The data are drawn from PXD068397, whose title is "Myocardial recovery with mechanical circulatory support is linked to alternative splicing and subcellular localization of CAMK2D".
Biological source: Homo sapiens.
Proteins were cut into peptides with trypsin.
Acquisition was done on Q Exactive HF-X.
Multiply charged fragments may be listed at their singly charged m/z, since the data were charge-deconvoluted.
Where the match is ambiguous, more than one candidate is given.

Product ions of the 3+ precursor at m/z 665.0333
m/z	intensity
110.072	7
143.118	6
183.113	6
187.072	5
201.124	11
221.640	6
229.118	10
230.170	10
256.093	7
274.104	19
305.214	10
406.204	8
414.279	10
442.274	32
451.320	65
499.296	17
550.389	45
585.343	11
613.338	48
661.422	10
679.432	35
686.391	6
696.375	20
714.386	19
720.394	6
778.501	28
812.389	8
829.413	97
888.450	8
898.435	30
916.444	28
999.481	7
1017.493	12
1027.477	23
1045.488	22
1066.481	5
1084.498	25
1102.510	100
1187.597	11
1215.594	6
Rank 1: (+304.21)-HGNTDSEGIVEVK(+304.21) (99%)
Modifications: a TMTpro tag on the N-terminus and a TMTpro tag on K13 | Calculated monoisotopic mass: 1992.0773 Da | Mass error: +0.4 ppm | Bonds covered: 12 of 12 | Protein's organism: Homo sapiens | Residues the ladder does not order: none
Fragment matches:
110.072	7	imm(H)
143.118	6	?
183.113	6	?
187.072	5	int(EG)
201.124	11	int(VE-CO)
221.640	6	b1^2
229.118	10	int(VE)
230.170	10	?
256.093	7	int(SEG-H2O)
274.104	19	int(SEG)
305.214	10	tag ion
406.204	8	b5-H2O^2
414.279	10	a1
442.274	32	b1
451.320	65	y1
499.296	17	b2
550.389	45	y2
585.343	11	a3
613.338	48	b3
661.422	10	y3-H2O
679.432	35	y3
686.391	6	a4
696.375	20	b4-H2O
714.386	19	b4
720.394	6	?
778.501	28	y4
812.389	8	b5-NH3
829.413	97	b5
888.450	8	a6
898.435	30	b6-H2O
916.444	28	b6
999.481	7	?
1017.493	12	a7
1027.477	23	b7-H2O
1045.488	22	b7
1066.481	5	?
1084.498	25	b8-H2O
1102.510	100	b8
1187.597	11	a9
1215.594	6	b9